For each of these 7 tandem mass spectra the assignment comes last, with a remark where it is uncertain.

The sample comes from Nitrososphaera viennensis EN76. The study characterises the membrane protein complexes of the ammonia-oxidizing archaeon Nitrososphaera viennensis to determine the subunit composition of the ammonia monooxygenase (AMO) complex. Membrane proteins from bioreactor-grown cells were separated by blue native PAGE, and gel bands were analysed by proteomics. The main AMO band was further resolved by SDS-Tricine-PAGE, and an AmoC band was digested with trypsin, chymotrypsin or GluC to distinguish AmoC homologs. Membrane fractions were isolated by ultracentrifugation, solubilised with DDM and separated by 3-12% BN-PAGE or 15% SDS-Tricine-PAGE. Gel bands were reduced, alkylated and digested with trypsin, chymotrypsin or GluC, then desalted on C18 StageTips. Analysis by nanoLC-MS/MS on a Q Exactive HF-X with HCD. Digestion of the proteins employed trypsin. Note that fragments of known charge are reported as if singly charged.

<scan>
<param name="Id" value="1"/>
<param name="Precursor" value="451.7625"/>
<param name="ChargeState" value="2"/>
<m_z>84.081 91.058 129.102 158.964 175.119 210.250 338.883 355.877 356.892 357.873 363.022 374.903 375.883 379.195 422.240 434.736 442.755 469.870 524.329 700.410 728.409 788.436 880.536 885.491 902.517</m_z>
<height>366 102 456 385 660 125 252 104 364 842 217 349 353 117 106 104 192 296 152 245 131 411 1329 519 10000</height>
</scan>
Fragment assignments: no ion series assigned
Proposed sequence: no peptide assigned
Neutral mass: 901.510 Da

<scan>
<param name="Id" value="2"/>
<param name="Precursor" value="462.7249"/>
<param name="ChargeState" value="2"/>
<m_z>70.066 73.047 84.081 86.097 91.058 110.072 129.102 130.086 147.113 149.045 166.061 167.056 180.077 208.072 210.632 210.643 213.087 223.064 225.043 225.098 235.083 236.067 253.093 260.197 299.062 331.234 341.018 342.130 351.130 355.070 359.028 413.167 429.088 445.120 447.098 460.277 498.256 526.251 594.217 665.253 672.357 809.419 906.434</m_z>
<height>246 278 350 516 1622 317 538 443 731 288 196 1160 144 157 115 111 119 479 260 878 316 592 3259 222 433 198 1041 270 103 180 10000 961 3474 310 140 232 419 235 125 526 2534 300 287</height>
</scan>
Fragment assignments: no ion series assigned
Proposed sequence: none found
Neutral mass: 923.435 Da

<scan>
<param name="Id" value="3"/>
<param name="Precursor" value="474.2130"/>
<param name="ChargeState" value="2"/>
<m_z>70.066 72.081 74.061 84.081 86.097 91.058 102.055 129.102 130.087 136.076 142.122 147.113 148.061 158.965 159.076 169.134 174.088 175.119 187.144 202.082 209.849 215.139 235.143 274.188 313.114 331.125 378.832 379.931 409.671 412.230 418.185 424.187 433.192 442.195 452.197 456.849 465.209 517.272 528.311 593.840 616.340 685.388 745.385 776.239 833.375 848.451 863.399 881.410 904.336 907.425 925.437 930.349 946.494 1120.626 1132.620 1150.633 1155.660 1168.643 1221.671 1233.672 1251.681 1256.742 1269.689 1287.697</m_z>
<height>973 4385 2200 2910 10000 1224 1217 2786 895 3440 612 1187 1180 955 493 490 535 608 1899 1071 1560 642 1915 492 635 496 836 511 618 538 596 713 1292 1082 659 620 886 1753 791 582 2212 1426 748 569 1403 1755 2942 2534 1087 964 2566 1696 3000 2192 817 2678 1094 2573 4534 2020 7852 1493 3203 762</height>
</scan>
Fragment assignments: no ion series assigned
Proposed sequence: none found
Neutral mass: 946.411 Da

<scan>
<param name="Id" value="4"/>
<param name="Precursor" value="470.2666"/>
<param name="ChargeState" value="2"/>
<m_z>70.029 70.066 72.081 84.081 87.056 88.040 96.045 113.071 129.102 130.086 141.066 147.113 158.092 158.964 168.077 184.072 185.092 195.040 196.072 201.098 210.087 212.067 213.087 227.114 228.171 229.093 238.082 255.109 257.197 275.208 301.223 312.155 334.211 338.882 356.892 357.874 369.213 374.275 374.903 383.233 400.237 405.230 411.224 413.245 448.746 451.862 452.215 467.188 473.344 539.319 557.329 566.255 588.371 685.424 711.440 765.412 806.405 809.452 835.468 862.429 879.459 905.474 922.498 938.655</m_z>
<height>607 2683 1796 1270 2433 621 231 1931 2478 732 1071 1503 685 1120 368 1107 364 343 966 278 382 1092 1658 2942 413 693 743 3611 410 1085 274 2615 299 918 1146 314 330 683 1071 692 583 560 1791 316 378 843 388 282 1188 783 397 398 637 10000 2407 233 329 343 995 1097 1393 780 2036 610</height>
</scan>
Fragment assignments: no ion series assigned
Proposed sequence: none found
Neutral mass: 938.519 Da

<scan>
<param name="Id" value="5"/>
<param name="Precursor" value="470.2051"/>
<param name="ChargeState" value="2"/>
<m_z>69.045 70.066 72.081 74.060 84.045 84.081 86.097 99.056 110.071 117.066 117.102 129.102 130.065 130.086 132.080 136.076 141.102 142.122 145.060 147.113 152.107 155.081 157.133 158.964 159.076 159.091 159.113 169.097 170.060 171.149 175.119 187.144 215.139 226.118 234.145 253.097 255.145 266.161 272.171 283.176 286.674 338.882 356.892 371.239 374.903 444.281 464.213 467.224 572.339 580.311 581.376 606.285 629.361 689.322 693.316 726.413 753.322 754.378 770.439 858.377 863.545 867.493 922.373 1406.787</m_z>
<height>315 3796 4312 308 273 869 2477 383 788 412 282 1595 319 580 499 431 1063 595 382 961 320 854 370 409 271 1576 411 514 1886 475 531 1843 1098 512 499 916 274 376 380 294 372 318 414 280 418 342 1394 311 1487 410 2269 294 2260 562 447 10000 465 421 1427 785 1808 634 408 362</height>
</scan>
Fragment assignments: no ion series assigned
Proposed sequence: no confident match
Neutral mass: 938.396 Da

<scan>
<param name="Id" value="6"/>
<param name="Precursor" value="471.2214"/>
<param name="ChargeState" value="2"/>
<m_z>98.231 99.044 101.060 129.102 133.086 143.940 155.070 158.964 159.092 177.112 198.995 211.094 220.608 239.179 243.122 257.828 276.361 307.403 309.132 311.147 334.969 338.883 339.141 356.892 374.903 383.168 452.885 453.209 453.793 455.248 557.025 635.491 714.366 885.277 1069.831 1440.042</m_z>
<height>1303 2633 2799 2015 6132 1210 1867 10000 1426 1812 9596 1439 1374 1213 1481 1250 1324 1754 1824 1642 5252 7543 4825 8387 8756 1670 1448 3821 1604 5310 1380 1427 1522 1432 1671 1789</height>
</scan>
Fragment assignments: no ion series assigned
Proposed sequence: unidentified
Neutral mass: 940.428 Da

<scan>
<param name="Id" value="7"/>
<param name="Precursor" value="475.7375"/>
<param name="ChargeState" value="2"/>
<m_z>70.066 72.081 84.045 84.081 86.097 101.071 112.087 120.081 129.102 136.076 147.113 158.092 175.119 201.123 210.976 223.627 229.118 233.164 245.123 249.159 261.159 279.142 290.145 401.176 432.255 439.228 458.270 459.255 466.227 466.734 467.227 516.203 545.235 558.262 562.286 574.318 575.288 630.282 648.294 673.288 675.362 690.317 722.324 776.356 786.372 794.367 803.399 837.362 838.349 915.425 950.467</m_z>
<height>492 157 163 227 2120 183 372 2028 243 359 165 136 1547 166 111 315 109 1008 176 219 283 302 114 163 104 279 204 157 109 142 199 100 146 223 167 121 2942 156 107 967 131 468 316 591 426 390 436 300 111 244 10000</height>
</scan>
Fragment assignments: no ion series assigned
Proposed sequence: no confident match
Neutral mass: 949.460 Da